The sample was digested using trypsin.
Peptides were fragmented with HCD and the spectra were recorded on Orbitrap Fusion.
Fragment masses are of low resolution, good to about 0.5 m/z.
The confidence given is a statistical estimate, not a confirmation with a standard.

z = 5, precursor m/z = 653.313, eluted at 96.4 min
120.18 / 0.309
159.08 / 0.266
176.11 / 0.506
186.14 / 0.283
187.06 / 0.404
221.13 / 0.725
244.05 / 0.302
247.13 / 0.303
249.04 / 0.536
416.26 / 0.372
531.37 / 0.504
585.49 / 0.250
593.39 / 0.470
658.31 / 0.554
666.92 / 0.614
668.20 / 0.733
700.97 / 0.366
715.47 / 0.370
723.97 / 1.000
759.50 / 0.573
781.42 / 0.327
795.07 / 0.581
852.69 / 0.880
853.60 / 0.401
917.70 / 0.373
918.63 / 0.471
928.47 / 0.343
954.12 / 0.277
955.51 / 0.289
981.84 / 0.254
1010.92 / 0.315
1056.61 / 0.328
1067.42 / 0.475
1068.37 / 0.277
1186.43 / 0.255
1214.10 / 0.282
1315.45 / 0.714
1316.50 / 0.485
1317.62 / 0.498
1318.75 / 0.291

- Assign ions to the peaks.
  120.18 = imm. F | 221.13 = a2 | 249.04 = b2 | 416.26 = y3 | 531.37 = y4 | 593.39 = y9++ | 658.31 = b12++ | 666.92 = y10++ | 668.20 = y5 | 723.97 = y11++ | 759.50 = y12++ | 781.42 = y6 | 795.07 = y13++ | 852.69 = y14++ | 917.70 = y15++ | 928.47 = y7 | 1056.61 = y8 | 1214.10 = y21-H2O++ | 1315.45 = b12 | 1316.50 = b12 M+1

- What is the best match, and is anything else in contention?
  {"FTLDCTHPVEDGIMDAANFEQFLHDRIK": "very high, 99%"}

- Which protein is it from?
  Large ribosomal subunit protein eL22 (rpl22, P50886), residues 21 to 48; number of other genes with the same peptide: 1.

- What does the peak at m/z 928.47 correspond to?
  m/z 928.47 is y7: the last 7 residues (FLHDRIK), charge 1+.

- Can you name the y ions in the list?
  y3, y4, y5, y6, y7, y8, y9, y10, y11, y12, y13, y14 and y15.

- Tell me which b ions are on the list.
  b2 and b12.